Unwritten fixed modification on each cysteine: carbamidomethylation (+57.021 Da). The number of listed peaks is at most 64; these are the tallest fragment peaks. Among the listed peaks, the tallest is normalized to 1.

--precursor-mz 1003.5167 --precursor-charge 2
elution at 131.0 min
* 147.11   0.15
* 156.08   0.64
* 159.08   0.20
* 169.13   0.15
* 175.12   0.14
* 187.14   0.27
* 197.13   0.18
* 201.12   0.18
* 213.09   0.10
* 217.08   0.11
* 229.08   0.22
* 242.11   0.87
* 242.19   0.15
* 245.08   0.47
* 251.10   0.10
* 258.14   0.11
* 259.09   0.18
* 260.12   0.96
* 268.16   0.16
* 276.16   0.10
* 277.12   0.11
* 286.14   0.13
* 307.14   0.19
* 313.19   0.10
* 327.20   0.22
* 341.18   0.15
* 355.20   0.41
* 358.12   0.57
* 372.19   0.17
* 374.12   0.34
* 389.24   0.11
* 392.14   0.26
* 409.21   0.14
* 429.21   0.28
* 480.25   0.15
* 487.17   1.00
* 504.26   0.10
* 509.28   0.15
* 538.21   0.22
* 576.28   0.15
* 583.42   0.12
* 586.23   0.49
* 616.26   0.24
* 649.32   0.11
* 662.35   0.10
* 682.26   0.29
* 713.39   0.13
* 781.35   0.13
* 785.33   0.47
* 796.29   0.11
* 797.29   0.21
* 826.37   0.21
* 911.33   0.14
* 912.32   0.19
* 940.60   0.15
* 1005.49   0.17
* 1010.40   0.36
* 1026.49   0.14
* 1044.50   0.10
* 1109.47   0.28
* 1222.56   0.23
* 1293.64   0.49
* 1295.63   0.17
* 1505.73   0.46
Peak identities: y(1) 156.08, b(2) 159.08, b(3)-H2O 242.11, internal-VAS 258.14, b(3) 260.12, internal-PVA 268.16, internal-KPD 341.18, b(4)-H2O 355.20, internal-PDPV 409.21, y(4) 429.21, internal-PDPVA 480.25, y(5) 576.28, b(7) 713.39, y(7) 826.37, y(9) 1026.49, y(12) 1293.64, y(14) 1505.73
Best hit: SATIKPDPVASLSYFSSVH
Assignment confidence: 99%
Chemical formula: C91H140N22O29
Error: +1.6 ppm
Backbone bonds with an ion: 9 of 18
Protein's organism: Schistosoma mansoni

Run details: Biological source: Schistosoma mansoni. Recorded for this sample: material: male posterior third (back end); time: adult, 45 days after mouse infection; sex: male. The protein sample was treated with trypsin for digestion.